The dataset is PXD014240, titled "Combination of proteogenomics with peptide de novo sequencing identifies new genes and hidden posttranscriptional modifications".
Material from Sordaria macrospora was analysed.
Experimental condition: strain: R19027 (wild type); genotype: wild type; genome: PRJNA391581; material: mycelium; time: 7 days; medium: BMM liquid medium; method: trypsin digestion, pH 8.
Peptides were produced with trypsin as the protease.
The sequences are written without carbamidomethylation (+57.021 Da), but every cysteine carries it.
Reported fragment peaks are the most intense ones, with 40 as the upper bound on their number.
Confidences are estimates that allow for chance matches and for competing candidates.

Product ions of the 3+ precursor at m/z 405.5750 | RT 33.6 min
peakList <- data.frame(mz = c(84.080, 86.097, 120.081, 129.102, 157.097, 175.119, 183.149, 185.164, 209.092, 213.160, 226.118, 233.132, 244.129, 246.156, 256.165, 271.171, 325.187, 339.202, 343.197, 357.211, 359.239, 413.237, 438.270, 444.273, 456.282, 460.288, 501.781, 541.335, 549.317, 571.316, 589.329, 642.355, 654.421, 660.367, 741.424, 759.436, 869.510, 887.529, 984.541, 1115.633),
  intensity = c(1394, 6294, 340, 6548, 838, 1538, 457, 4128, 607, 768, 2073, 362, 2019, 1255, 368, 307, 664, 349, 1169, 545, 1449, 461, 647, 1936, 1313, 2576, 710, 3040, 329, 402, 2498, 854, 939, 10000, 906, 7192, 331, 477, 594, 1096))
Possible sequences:
#1 VLDKVAETLAR (0.99)
PTMs: none; Elemental formula: C53H95N15O17; Calculated mass: 1213.7030 Da; Intensity explained: 75%; Bond coverage: 10 of 10; Protein: Phospholipid/glycerol acyltransferase domain-containing protein (SMACR_02749, A0A8S8ZI19); Location: 417-427; Residues the ladder does not order: none
Peak assignments: Imm-K-NH3 at 84.080 | Imm-L/I at 86.097 | y1 at 175.119 | a2 at 185.164 | b2 at 213.160 | internal-DK at 244.129 | y2 at 246.156 | internal-DKV at 343.197 | internal-LDK at 357.211 | y3 at 359.239 | b4-H2O at 438.270 | y8++ at 444.273 | b4 at 456.282 | y4 at 460.288 | y9++ at 501.781 | y10-H2O++ at 549.317 | y5-H2O at 571.316 | y5 at 589.329 | y6-H2O at 642.355 | y6 at 660.367 | y7-H2O at 741.424 | y7 at 759.436 | y8-H2O at 869.510 | y8 at 887.529 | y9-H2O at 984.541 | y10 at 1115.633